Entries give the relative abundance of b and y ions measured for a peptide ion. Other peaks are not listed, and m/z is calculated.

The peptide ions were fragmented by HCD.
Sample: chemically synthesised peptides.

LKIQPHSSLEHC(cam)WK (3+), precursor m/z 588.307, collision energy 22
147.11	5	y1
242.19	18	b2
355.27	3	b3
359.22	3	b6 2+
402.74	5	b7 2+
483.33	4	b4
523.74	4	y8 2+
592.27	3	y9 2+
630.28	3	y4
640.80	29	y10 2+
704.82	10	y11 2+
759.32	5	y5
761.37	100	y12 2+
825.41	8	y13 2+
959.44	3	y7
1046.47	5	y8

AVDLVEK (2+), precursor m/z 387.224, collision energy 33
147.11	44	y1
171.11	41	b2
276.16	57	y2
286.14	13	b3
375.22	39	y3
488.31	24	y4
603.33	100	y5
702.40	12	y6

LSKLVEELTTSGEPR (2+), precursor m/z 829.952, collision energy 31
175.12	4	y1
201.12	4	b2
272.17	45	y2
329.22	23	b3
442.30	48	b4
458.24	9	y4
541.37	23	b5
545.27	10	y5
646.32	19	y6
670.41	8	b6
729.89	27	y13 2+
747.36	38	y7
773.41	11	y14 2+
799.46	6	b7
860.45	37	y8
912.54	6	b8
989.49	42	y9
1013.59	3	b9
1118.53	100	y10
1217.60	88	y11
1330.68	43	y12
1387.73	5	b13
1458.78	1	y13

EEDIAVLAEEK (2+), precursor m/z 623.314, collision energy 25
147.11	2	y1
259.09	15	b2
276.16	8	y2
344.70	1	y6 2+
374.12	19	b3
380.22	1	y7 2+
405.20	8	y3
436.76	2	y8 2+
476.24	31	y4
487.20	5	b4
494.27	1	y9 2+
558.24	6	b5
558.79	1	y10 2+
589.32	66	y5
657.31	4	b6
688.39	50	y6
759.42	100	y7
770.39	1	b7
841.43	1	b8
872.51	10	y8
970.47	1	b9
987.54	24	y9
1099.52	1	b10
1116.58	1	y10

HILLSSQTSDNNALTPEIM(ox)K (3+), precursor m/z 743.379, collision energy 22
147.11	7	y1
251.15	9	b2
294.15	10	y2
317.17	5	y5 2+
364.23	6	b3
367.69	4	y6 2+
407.23	3	y3
424.23	3	y7 2+
440.75	5	b8 2+
477.32	8	b4
536.27	2	y4
564.35	5	b5
598.80	5	b11 2+
633.33	63	y5
655.82	33	b12 2+
674.82	3	y12 2+
691.34	100	b13 2+
725.35	26	y13 2+
734.38	79	y6
747.88	8	b14 2+
798.40	15	b15 2+
847.46	39	y7
880.49	6	b8
918.50	15	y8
1032.54	5	y9
1082.55	5	b10
1381.67	3	b13